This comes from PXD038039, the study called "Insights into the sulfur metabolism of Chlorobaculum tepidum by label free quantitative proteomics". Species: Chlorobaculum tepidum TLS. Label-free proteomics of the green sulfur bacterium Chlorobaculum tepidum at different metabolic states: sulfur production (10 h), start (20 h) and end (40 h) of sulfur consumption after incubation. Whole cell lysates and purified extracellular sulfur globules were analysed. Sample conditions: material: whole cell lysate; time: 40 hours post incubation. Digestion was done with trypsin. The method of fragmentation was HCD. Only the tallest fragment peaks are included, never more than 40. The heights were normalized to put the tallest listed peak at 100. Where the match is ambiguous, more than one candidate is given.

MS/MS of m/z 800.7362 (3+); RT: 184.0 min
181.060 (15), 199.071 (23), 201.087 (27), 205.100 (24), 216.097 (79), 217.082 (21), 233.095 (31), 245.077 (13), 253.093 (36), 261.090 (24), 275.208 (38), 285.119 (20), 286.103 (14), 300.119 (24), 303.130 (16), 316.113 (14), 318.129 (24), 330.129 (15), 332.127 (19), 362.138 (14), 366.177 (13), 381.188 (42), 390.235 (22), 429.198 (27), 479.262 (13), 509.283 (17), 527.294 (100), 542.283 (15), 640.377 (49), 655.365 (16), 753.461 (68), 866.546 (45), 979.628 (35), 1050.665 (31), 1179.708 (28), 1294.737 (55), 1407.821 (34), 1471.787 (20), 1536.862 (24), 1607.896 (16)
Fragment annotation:
m/z 275.208: y2 +KK
m/z 390.235: y3 +D
m/z 527.294: y4 +H
m/z 640.377: y5 +I
m/z 753.461: y6 +L
m/z 866.546: y7 +I
m/z 979.628: y8 +L
m/z 1050.665: y9 +A
m/z 1179.708: y10 +E
m/z 1294.737: y11 +D
m/z 1407.821: y12 +L
m/z 1536.862: y13 +E
m/z 1607.896: y14 +A
m/z 216.097: b2 +TN
m/z 303.130: b3 +S
m/z 509.283: y4-H2O
m/z 199.071: b2-NH3
m/z 285.119: b3-H2O
m/z 286.103: b3-NH3
m/z 201.087: internal-EA
m/z 205.100: internal-TM-CO
m/z 217.082: internal-SE
m/z 233.095: internal-TM
m/z 245.077: internal-DE
m/z 253.093: internal-HD
m/z 261.090: internal-ME
m/z 300.119: internal-SET-H2O
m/z 316.113: internal-DEA
m/z 318.129: internal-SET
m/z 330.129: internal-EAE
m/z 332.127: internal-MEA
m/z 362.138: internal-ETM
m/z 366.177: internal-IHD
m/z 381.188: internal-HDK
m/z 429.198: internal-AELD
m/z 479.262: internal-LIHD
Top candidate: TNSETMEAELDEALILIHDKK (confident)
Mods: none
Calculated mass: 2399.1890 Da
Explained intensity: 94%
Bonds covered: 15 of 20
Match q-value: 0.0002
Protein match: Chaperonin GroEL (groEL, Q8KF02)
Position in protein: 206-226
Species: Chlorobaculum tepidum
Measured neutral mass: 2399.187 Da
Peptide ends: one end was not made by the enzyme
Residues whose order the peaks leave open: T1-N2, E4-E7